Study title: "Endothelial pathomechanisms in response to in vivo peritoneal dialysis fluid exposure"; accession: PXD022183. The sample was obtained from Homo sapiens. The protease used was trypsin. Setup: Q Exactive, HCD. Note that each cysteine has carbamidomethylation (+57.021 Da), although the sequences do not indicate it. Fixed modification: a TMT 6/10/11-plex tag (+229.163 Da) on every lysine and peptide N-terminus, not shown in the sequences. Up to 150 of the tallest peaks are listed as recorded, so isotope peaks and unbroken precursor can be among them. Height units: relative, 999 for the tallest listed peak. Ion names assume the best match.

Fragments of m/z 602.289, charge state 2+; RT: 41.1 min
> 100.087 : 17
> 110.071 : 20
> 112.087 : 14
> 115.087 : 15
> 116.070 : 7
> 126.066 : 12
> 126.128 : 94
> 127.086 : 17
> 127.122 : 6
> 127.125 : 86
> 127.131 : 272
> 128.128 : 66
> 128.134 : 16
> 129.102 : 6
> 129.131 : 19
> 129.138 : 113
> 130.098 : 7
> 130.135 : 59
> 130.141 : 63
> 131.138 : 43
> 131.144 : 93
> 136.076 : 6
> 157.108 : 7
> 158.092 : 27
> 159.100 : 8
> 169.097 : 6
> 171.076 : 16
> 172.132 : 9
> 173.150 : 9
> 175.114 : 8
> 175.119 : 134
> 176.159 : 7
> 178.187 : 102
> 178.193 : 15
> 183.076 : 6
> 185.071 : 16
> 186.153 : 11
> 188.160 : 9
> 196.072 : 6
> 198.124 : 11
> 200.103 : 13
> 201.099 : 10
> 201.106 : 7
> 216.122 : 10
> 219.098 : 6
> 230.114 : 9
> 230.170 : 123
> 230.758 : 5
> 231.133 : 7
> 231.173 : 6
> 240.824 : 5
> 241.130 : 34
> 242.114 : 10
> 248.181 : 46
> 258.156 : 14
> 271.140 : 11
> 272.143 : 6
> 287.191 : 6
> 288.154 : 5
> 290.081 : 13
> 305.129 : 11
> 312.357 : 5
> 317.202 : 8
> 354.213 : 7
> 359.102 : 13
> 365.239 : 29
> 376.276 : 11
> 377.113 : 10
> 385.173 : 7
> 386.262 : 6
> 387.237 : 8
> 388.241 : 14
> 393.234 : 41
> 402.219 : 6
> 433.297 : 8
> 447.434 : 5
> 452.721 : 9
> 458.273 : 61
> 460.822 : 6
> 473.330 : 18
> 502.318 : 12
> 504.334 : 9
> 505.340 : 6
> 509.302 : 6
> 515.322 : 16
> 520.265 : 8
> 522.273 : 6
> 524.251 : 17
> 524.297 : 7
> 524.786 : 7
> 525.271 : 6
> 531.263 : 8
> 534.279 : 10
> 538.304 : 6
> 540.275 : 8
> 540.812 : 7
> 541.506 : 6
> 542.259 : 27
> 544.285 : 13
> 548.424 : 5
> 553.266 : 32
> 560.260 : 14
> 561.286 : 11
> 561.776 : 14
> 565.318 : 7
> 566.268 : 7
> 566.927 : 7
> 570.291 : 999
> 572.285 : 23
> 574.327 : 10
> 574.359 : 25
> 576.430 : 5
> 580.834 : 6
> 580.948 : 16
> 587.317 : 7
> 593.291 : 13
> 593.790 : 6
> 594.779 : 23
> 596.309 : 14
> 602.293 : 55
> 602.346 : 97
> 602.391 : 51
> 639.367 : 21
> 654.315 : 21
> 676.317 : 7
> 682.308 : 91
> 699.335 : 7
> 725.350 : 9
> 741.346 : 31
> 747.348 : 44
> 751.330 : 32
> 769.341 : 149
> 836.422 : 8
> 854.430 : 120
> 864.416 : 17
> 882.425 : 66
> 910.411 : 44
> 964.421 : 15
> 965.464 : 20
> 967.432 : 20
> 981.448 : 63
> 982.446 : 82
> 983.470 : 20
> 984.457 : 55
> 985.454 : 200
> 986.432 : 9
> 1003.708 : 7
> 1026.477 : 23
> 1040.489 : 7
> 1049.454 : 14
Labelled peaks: 175.119 -> y1; 522.273 -> y4; 393.234 -> b1; 553.266 -> b2; 682.308 -> b3; 769.341 -> b4; 882.425 -> b5; 157.108 -> y1-18; 158.092 -> y1-17; 258.156 -> y2-64; 305.129 -> y2-17; 458.273 -> y4-64; 587.317 -> y5-64; 747.348 -> y6-64; 751.330 -> b4-18; 864.416 -> b5-18; 965.464 -> b6-64; 365.239 -> a1; 525.271 -> a2; 654.315 -> a3; 741.346 -> a4; 854.430 -> a5; 570.291 -> p-64^2; 602.293 -> p^2; 359.102 -> internal-CES-18; 377.113 -> internal-CES; 112.087 -> R-17 immonium; 136.076 -> Y immonium; 230.170 -> intact tag; 126.128 -> reporter; 127.122 -> reporter; 127.125 -> reporter; 127.131 -> reporter; 128.128 -> reporter; 128.134 -> reporter; 129.131 -> reporter; 129.138 -> reporter; 130.135 -> reporter; 130.141 -> reporter; 131.138 -> reporter; 131.144 -> reporter; 231.173 -> intact tag 13C
First choice: YCESIM[Oxidation]R, firm
Modified residues: oxidation on M6
Molecular formula: C47[13C]4H83N12[15N]O16S2
Calculated mass: 1202.5627 Da
Bond coverage: 6 of 6
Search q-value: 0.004
Neutral mass: 1202.563 Da